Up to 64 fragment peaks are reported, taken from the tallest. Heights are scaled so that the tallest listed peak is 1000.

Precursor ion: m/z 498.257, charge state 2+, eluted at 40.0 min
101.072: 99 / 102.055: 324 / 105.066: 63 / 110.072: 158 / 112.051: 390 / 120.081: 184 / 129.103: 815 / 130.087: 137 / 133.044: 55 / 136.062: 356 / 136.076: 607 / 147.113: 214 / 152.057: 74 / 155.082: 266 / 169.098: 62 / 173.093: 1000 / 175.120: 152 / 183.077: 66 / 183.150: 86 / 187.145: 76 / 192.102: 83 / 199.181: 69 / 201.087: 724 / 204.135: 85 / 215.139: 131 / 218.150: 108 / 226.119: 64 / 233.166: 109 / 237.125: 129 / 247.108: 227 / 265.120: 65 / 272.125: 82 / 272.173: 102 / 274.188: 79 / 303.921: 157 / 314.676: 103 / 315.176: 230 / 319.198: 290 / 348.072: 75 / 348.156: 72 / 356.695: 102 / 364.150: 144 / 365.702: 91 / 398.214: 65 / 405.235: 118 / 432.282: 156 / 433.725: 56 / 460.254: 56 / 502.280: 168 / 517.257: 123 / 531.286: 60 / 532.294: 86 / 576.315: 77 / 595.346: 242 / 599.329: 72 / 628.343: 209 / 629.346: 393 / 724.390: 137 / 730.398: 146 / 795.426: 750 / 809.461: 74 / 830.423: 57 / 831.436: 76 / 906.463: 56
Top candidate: AEAEYITAK
Assignment confidence: 99%
Alternative assignments: none in contention
Modified residues: none; Formula: C44H70N10O16; Calculated mass: 994.4971 Da; Explained intensity: 51%; Backbone bonds with an ion: 7 of 8; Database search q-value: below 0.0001; Taxon: Mus musculus; Order not shown by the fragments: A1-E2
Peak identities: 102.06: imm(E) | 129.10: y1-H2O | 130.09: y1-NH3 | 136.08: imm(Y) | 147.11: y1 | 173.09: a2 | 183.08: b2-H2O | 201.09: b2 | 218.15: y2 | 272.13: b3 | 319.20: y3 | 364.15: internal-AEY | 398.21: y7++ | 432.28: y4 | 595.35: y5 | 724.39: y6 | 795.43: y7 | 906.46: y8-H2O

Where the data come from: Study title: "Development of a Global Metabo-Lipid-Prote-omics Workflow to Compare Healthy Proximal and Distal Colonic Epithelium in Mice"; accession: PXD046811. Sample species: Mus musculus. Sample conditions: genotype: wild type; health: healthy. Enzyme: trypsin. The instrument was Q Exactive HF-X, and the fragmentation method was HCD.